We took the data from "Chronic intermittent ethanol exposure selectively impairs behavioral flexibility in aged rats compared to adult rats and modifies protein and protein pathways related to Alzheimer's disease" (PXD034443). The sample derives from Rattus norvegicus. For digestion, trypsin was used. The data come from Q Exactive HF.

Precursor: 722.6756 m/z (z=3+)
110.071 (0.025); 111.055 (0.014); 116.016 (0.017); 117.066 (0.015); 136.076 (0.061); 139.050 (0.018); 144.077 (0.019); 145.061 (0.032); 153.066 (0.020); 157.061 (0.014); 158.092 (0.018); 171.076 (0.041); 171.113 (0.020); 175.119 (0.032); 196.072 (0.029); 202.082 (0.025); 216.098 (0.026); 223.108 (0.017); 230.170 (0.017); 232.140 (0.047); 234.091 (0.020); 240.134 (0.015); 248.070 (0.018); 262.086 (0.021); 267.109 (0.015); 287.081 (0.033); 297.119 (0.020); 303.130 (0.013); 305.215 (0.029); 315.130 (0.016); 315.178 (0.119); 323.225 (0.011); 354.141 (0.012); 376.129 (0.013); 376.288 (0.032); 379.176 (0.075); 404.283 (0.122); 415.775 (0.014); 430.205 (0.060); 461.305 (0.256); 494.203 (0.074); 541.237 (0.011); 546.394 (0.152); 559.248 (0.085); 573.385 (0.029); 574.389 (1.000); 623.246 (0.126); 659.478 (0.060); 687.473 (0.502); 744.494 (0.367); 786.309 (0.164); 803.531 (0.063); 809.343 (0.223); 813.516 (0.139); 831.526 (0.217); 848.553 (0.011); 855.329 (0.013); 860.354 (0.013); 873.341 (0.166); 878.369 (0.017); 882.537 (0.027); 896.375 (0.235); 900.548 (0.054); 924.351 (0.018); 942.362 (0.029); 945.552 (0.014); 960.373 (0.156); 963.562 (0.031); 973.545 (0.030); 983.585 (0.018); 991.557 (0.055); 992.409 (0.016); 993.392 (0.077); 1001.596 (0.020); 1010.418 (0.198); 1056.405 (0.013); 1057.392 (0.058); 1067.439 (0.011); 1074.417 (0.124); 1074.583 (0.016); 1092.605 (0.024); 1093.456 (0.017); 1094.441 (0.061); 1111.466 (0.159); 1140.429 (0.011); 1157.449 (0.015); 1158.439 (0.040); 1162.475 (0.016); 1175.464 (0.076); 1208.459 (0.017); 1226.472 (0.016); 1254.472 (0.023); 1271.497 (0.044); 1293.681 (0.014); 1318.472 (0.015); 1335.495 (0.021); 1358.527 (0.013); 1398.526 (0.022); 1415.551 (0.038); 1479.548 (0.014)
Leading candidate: (tmtpro)-VGLIGSC(cam)TNSSYEDM(ox)GR (0.99)
Monoisotopic mass: 2165.0054 Da
Precursor mass error: -0.2 ppm
Intensity explained: 87%
Bonds covered: 16 of 16
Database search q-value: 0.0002
Taxon: Rattus norvegicus
Measured neutral mass: 2165.005 Da
Explained peaks:
  175.119 y1
  232.140 y2
  379.176 y3
  494.203 y4
  623.246 y5
  786.309 y6
  873.341 y7
  960.373 y8
  1074.417 y9
  1175.464 y10
  1335.495 y11
  1479.548 y13
  404.283 b1
  461.305 b2
  574.389 b3
  687.473 b4
  744.494 b5
  831.526 b6
  991.557 b7
  1092.605 b8
  1293.681 b10
  158.092 y1-17
  315.178 y3-64
  430.205 y4-64
  559.248 y5-64
  809.343 y7-64
  855.329 y7-18
  896.375 y8-64
  942.362 y8-18
  1010.418 y9-64
  1056.405 y9-18
  1057.392 y9-17
  1111.466 y10-64
  1157.449 y10-18
  1158.439 y10-17
  1271.497 y11-64
  1318.472 y11-17
  1358.527 y12-64
  1415.551 y13-64
  813.516 b6-18
  973.545 b7-18
  376.288 a1
  546.394 a3
  659.478 a4
  803.531 a6
  963.562 a7
  117.066 int GS-28
  145.061 int GS
  171.113 int GL
  202.082 int NS
  216.098 int TN
  234.091 int C(cam)T-28
  248.070 int SC(cam)
  262.086 int C(cam)T
  303.130 int TNS
  376.129 int C(cam)TN
  136.076 imm Y
  305.215 tag ion